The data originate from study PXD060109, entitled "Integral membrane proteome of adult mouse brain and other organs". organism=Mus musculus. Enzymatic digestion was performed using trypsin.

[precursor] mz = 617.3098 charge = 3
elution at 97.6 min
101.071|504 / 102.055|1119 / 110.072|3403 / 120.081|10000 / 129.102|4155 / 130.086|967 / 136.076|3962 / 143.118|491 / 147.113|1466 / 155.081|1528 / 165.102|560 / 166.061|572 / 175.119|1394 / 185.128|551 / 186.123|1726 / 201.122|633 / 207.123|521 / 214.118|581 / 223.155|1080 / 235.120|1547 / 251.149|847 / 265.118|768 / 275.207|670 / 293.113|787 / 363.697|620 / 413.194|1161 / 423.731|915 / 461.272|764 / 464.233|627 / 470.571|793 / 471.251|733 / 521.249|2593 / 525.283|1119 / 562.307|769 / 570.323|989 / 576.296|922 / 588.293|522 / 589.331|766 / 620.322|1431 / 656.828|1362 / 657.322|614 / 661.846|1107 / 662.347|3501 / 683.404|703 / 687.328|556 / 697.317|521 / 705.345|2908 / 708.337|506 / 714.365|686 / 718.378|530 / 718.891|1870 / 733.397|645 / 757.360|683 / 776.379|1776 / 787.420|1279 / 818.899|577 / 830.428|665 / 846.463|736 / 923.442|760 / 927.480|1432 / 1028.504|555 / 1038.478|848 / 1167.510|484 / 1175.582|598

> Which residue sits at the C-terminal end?
K, lysine.

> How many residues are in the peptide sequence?
Residues: 16.

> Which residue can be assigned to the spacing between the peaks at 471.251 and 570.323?
The gap is 99.072, which matches valine (V), residue mass 99.068.

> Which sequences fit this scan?
NVKEVLEDFAEDGEKK
Certainty: 0.99

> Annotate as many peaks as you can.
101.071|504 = unknown / 102.055|1119 = imm E / 110.072|3403 = unknown / 120.081|10000 = imm F / 129.102|4155 = y1-H2O / 130.086|967 = y1-NH3 / 136.076|3962 = unknown / 143.118|491 = unknown / 147.113|1466 = y1 / 155.081|1528 = unknown / 165.102|560 = unknown / 166.061|572 = unknown / 175.119|1394 = unknown / 185.128|551 = unknown / 186.123|1726 = a2 / 201.122|633 = unknown / 207.123|521 = unknown / 214.118|581 = b2 / 223.155|1080 = unknown / 235.120|1547 = unknown / 251.149|847 = unknown / 265.118|768 = unknown / 275.207|670 = y2 / 293.113|787 = unknown / 363.697|620 = unknown / 413.194|1161 = unknown / 423.731|915 = unknown / 461.272|764 = y4 / 464.233|627 = unknown / 470.571|793 = unknown / 471.251|733 = b4 / 521.249|2593 = unknown / 525.283|1119 = unknown / 562.307|769 = unknown / 570.323|989 = b5 / 576.296|922 = y5 / 588.293|522 = unknown / 589.331|766 = unknown / 620.322|1431 = unknown / 656.828|1362 = unknown / 657.322|614 = unknown / 661.846|1107 = unknown / 662.347|3501 = unknown / 683.404|703 = b6 / 687.328|556 = y6-H2O / 697.317|521 = unknown / 705.345|2908 = y6 / 708.337|506 = unknown / 714.365|686 = unknown / 718.378|530 = unknown / 718.891|1870 = unknown / 733.397|645 = unknown / 757.360|683 = unknown / 776.379|1776 = y7 / 787.420|1279 = unknown / 818.899|577 = y14^2 / 830.428|665 = unknown / 846.463|736 = unknown / 923.442|760 = y8 / 927.480|1432 = b8 / 1028.504|555 = unknown / 1038.478|848 = y9 / 1167.510|484 = y10 / 1175.582|598 = unknown

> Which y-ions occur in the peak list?
y1, y2, y4, y5, y6, y7, y8, y9, y10 and y14.

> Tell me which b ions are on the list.
b2, b4, b5, b6 and b8.